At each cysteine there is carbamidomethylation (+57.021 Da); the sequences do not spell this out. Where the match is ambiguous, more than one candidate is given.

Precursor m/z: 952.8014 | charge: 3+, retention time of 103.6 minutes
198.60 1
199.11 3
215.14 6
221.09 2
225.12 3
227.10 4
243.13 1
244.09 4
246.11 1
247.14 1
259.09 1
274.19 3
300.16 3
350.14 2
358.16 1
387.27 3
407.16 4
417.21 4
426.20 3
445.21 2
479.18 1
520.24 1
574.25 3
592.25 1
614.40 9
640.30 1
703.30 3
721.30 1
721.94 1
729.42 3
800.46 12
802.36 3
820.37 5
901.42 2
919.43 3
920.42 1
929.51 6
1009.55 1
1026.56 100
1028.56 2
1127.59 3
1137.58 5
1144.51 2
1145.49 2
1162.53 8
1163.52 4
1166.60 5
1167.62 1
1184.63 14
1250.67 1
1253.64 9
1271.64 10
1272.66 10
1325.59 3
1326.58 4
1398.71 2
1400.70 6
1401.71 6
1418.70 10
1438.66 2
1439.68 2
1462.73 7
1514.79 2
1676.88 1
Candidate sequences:
1) ELGYEEVVNEYLFSGTPEADNLLVR [99%]
Modified residues: none
Calculated mass: 2855.3865 Da
Error: -1.5 ppm
Intensity explained: 84%
Protein match: HypA protein (SMACR_02639, A0A8S9A2Q6)
Residues: 208-232
Organism: Sordaria macrospora
Precursor neutral mass: 2855.382 Da
What each peak is:
198.60 1 n/a
199.11 3 internal TP
215.14 6 a2
221.09 2 internal GY
225.12 3 b2-H2O
227.10 4 internal PE
243.13 1 b2
244.09 4 internal NE
246.11 1 internal SGT
247.14 1 n/a
259.09 1 internal EE
274.19 3 y2
300.16 3 b3
350.14 2 n/a
358.16 1 internal EEV
387.27 3 y3
407.16 4 internal NEY
417.21 4 n/a
426.20 3 n/a
445.21 2 b4-H2O
479.18 1 internal GYEE
520.24 1 internal NEYL
574.25 3 b5-H2O
592.25 1 b5
614.40 9 y5
640.30 1 n/a
703.30 3 b6-H2O
721.30 1 b6
721.94 1 n/a
729.42 3 y6
800.46 12 y7
802.36 3 b7-H2O
820.37 5 b7
901.42 2 b8-H2O
919.43 3 b8
920.42 1 n/a
929.51 6 y8
1009.55 1 n/a
1026.56 100 y9
1028.56 2 n/a
1127.59 3 y10
1137.58 5 n/a
1144.51 2 b10-H2O
1145.49 2 b10-NH3
1162.53 8 b10
1163.52 4 n/a
1166.60 5 y11-H2O
1167.62 1 y11-NH3
1184.63 14 y11
1250.67 1 n/a
1253.64 9 y12-H2O
1271.64 10 y12
1272.66 10 n/a
1325.59 3 b11
1326.58 4 n/a
1398.71 2 n/a
1400.70 6 y13-H2O
1401.71 6 y13-NH3
1418.70 10 y13
1438.66 2 b12
1439.68 2 n/a
1462.73 7 n/a
1514.79 2 y14-NH3
1676.88 1 y15-H2O

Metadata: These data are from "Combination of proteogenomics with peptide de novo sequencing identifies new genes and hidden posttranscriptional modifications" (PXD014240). The origin of the sample is Sordaria macrospora. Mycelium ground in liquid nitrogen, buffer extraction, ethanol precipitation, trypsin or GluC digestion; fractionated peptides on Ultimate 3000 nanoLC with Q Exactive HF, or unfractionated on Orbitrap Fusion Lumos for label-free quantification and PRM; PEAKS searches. Sample conditions: strain: R19027 (wild type); genotype: wild type; genome: PRJNA391581; material: mycelium; time: 7 days; medium: BMM liquid medium; method: trypsin digestion, pH 8. Protease used: trypsin.